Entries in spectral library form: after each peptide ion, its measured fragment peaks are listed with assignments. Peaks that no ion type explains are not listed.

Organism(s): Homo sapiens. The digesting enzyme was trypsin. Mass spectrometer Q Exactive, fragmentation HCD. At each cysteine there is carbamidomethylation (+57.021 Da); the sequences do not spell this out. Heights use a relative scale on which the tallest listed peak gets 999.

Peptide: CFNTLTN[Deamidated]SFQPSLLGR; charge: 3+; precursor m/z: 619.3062
175.119 / 35 = y1
207.113 / 49 = int(SF-CO)
216.098 / 20 = int(NT)
232.140 / 76 = y2
235.108 / 24 = int(SF)
276.134 / 56 = int(FQ)
280.111 / 50 = a2
308.106 / 33 = b2
321.700 / 125 = y6^2
345.223 / 53 = y3
376.724 / 46 = y7-H2O^2
422.150 / 29 = b3
458.308 / 47 = y4
505.186 / 31 = b4-H2O
523.196 / 46 = b4
545.340 / 105 = y5
624.382 / 27 = y6-H2O
625.371 / 24 = y6-NH3
636.280 / 55 = b5
642.393 / 999 = y6
720.305 / 27 = b6-NH3
753.424 / 91 = y7-NH3
770.451 / 144 = y7
834.345 / 19 = b7-H2O
852.353 / 34 = b7
917.517 / 38 = y8
921.377 / 84 = b8-H2O
939.384 / 48 = b8
Reliability: 95%